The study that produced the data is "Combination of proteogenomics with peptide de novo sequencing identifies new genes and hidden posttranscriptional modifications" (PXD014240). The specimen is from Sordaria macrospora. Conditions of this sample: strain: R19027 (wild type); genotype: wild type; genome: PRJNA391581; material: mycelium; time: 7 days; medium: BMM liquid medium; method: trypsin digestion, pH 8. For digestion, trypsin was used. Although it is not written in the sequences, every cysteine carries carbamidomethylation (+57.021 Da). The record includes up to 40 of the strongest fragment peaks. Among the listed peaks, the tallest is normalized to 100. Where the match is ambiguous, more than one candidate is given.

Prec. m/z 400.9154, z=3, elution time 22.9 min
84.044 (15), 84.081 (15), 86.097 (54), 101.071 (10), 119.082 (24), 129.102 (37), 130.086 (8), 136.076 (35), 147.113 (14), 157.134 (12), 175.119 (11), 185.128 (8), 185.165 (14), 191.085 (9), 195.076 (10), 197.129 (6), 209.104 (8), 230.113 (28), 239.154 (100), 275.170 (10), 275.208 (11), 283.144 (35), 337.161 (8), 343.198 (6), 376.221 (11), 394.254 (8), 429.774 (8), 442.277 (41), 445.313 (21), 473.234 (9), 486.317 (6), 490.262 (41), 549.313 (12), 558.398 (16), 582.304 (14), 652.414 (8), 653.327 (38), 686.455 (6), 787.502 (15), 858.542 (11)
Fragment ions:
- 86.097: imm L/I
- 129.102: y1-H2O
- 230.113: b2
- 445.313: y4
- 558.398: y5
- 787.502: y7
- 84.044: imm Q-NH3
- 84.081: imm K-NH3
- 147.113: y1
- 275.208: y2
- 858.542: y8
- 101.071: imm Q
- 429.774: y8++
- 394.254: y7++
- 130.086: y1-NH3
- 686.455: y6
- 486.317: y9++
- 343.198: b3
Best match: TQLATQLGIKK
Est. probability: 99%
Not ruled out: none in contention
PTMs: none; Precursor error: +0.5 ppm; Intensity explained: 38%; Protein: Tyrosine specific protein phosphatases domain-containing protein (SMACR_02700, A0A8S9A808); Residues: 95-105; Organism: Sordaria macrospora; Precursor neutral mass: 1199.724 Da; Order not shown by the fragments: T1-Q2, G8-I9